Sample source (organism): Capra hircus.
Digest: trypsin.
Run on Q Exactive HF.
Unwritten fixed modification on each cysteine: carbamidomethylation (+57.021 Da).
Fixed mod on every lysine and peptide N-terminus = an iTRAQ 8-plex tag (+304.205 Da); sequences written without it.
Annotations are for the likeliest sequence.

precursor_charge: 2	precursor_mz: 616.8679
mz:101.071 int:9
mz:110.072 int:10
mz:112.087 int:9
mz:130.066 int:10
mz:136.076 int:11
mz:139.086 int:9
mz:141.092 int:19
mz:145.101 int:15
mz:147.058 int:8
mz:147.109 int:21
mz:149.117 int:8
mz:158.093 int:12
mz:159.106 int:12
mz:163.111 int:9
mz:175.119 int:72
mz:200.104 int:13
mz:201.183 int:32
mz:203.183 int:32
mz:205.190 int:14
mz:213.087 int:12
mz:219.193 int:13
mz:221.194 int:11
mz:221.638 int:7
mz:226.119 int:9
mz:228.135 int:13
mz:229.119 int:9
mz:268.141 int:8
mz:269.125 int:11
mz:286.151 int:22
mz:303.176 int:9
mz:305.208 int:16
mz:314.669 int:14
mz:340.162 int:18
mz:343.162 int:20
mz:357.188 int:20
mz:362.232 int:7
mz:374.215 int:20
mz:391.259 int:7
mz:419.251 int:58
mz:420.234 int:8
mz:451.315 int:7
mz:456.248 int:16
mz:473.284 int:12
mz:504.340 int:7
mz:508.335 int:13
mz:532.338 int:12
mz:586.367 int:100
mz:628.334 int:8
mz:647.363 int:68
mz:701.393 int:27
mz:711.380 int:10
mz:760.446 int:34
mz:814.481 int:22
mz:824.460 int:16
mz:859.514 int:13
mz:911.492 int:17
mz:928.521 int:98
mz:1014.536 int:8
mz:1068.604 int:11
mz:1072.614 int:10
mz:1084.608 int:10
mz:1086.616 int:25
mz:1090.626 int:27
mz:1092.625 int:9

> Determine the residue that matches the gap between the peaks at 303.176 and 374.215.
Gap of 71.039 observed, consistent with residue mass 71.037 for alanine (A).

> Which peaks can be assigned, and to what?
- 586.367: y5
- 175.119: y1
- 647.363: b3
- 419.251: b1
- 760.446: b4
- 701.393: y6
- 286.151: y2-NH3
- 814.481: y7
- 357.188: y3-NH3
- 374.215: y3
- 456.248: y4-NH3
- 200.104: internal AQ
- 859.514: b5
- 532.338: b2
- 158.093: y1-NH3
- 473.284: y4
- 101.071: immonium Q
- 303.176: y2
- 112.087: immonium R-NH3
- 229.119: internal ID
- 504.340: a2
- 391.259: a1

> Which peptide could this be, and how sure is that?
NIDLVAQR (confidence 0.99)

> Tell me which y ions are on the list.
y1, y2, y3, y4, y5, y6 and y7.